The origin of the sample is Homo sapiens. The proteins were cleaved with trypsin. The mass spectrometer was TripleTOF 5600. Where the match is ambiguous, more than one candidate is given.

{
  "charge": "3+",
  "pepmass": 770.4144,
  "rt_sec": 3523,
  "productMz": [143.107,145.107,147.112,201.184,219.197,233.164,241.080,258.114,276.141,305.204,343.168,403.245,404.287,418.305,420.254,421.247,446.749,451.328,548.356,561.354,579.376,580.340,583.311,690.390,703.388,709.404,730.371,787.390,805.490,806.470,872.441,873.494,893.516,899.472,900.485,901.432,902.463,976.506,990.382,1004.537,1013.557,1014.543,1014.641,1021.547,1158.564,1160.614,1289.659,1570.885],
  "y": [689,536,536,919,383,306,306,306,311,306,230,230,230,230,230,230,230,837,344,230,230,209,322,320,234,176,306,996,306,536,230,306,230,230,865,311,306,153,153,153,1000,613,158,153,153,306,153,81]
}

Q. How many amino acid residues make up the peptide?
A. A total of 14 residues.

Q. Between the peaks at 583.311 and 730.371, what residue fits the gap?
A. The gap comes to 147.060. The residue that fits is phenylalanine (F), residue mass 147.068.

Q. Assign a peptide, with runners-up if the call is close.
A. (itraq8)-DYFGLLFQESPEQK(itraq8)
Confidence: 99%

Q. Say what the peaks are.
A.
* 403.25 = y4(2+)
* 446.75 = y5(2+)
* 579.38 = y2
* 583.31 = b2
* 730.37 = b3
* 787.39 = b4
* 900.49 = b5
* 1004.54 = y6-NH3
* 1013.56 = b6
* 1021.55 = y6
* 1160.61 = b7